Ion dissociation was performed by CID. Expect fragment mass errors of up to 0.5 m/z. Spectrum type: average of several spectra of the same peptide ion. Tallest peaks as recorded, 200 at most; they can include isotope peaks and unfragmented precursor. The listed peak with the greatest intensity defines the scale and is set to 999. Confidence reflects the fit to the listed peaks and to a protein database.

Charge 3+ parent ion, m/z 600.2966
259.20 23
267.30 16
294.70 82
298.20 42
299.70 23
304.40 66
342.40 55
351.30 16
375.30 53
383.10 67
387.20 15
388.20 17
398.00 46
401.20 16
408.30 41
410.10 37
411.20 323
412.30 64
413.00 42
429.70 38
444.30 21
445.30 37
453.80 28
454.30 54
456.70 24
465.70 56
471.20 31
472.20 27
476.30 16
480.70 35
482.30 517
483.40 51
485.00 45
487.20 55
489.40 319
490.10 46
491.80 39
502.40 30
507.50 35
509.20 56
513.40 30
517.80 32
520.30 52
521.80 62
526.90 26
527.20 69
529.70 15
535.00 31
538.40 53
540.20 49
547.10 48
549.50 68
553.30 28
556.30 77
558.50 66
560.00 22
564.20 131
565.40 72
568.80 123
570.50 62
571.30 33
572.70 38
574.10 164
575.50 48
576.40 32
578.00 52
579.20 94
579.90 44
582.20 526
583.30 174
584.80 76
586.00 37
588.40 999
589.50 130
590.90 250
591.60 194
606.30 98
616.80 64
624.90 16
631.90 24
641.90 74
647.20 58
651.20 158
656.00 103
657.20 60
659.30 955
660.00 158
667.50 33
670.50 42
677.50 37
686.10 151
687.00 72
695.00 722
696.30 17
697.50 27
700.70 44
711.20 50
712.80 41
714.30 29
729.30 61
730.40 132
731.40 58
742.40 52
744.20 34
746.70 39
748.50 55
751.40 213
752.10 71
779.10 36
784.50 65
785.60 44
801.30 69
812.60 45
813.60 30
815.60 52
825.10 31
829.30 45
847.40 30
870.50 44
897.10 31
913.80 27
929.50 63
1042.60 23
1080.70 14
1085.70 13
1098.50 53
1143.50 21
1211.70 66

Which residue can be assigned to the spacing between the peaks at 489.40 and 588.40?
Gap: 99.00 | Match: valine (V) | Residue mass: 99.07

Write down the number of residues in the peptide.
The peptide is 16 residues long.

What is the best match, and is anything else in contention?
Q[Gln->pyro-Glu]SVLADC[Carbamidomethyl]LNNIVNAER
ID confidence: confident

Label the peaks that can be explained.
375.30  y3
489.40  y4
588.40  y5
294.70  y5^2
815.60  y7
929.50  y8
1042.60  y9
659.30  y11^2
695.00  y12^2
751.40  y13^2
298.20  b3
411.20  b4
482.30  b5
870.50  b8
1098.50  b10
1211.70  b11
606.30  b11^2
656.00  b12^2
686.10  y12-H2O^2
579.20  b6-H2O
412.30  b4 isotope
483.40  b5 isotope
589.50  y5 isotope

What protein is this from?
Small ribosomal subunit protein uS8A (rps2201, P0CT58), residues 4 to 19; it is shared, with other genes numbering 1.

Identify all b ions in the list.
b3, b4, b5, b8, b10, b11 and b12.